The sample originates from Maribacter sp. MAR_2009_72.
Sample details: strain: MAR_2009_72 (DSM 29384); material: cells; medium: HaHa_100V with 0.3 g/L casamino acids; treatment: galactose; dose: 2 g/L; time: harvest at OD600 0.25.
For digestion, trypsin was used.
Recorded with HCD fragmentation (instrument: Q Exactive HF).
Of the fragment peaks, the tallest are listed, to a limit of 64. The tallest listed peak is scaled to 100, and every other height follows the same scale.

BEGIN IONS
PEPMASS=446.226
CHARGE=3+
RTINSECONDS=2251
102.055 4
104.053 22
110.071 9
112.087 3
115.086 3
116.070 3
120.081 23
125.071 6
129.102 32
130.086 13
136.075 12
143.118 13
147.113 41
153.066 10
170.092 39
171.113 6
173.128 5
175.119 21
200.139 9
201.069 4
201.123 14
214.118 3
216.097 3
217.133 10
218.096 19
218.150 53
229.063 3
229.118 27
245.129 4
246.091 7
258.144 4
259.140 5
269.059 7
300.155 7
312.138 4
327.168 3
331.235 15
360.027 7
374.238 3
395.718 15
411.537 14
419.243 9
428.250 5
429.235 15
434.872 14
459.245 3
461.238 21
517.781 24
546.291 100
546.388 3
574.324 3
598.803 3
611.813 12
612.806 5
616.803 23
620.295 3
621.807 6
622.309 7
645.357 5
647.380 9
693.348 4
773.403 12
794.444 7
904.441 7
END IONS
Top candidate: NMGLMSQRPFR (prob. 0.99)
Modified residues: none
Chemical formula: C56H93N19O15S2
Monoisotopic mass: 1335.6540 Da
Cleavages seen: 7 of 10
Neutral mass: 1335.656 Da
Residues the ladder does not order: S6-R8, P9-F10
Peak identities: {"y1": 175.119, "y3": 419.243, "y6^2": 395.718, "y7^2": 461.238, "y8^2": 517.781, "y9^2": 546.291, "y10^2": 611.813, "b2": 246.091, "y6-17": 773.403, "y7-17": 904.441, "b2-17": 229.063, "a2": 218.096, "Imm-M": 104.053, "Imm-R-17": 112.087, "Imm-F": 120.081}